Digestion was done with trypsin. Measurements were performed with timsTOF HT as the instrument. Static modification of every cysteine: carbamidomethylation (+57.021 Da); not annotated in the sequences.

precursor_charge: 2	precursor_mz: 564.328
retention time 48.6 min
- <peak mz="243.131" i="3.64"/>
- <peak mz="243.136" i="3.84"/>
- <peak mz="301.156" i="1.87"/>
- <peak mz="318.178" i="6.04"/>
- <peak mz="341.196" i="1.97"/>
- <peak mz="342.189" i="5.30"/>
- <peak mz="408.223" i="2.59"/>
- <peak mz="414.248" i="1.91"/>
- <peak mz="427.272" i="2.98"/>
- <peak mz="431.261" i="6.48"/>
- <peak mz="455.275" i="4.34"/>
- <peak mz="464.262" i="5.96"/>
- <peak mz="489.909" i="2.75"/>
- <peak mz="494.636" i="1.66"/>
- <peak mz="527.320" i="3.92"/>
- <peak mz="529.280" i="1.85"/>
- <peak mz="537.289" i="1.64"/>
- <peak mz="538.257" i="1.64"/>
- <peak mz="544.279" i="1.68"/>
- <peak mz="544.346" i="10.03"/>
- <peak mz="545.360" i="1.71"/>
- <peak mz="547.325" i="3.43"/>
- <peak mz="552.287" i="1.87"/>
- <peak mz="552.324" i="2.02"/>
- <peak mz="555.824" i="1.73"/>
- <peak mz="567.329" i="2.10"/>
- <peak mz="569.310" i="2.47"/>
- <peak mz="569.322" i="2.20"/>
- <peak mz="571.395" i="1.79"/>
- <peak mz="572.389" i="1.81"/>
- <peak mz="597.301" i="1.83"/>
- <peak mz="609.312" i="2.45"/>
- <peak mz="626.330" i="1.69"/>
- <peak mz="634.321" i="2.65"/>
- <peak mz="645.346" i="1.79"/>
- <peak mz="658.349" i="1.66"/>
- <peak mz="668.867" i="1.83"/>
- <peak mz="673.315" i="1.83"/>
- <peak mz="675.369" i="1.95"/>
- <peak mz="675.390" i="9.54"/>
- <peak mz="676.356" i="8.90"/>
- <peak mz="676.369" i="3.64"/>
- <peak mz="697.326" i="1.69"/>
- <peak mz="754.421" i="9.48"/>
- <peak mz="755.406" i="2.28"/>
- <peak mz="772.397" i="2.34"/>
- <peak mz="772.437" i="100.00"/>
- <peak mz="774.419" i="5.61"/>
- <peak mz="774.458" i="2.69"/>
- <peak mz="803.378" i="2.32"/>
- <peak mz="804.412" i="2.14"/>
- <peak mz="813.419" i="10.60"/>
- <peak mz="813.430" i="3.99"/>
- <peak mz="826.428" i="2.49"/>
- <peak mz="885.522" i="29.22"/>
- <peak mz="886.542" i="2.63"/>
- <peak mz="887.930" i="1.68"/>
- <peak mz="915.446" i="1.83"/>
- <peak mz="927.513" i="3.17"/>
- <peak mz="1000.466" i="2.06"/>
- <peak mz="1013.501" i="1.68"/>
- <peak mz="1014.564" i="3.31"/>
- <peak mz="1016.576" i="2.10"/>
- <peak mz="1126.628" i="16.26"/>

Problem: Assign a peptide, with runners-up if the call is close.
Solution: IEIPMIINGK
Confidence: confident, 99%

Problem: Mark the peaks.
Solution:
y7 772.437
y8 885.522
y5 544.346
y6 675.390
y4 431.261
y3 318.178
y5-NH3 527.320
b2 243.136
y9 1014.564
internal PMIIN 569.310
y7-NH3 755.406
internal PMIING 626.330

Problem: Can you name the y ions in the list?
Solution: y3, y4, y5, y6, y7, y8 and y9.

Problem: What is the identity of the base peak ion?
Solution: The peak at m/z 772.437 is the ion y7, which here means the last 7 residues (PMIINGK), charge 1+.

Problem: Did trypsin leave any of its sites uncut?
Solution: No missed sites.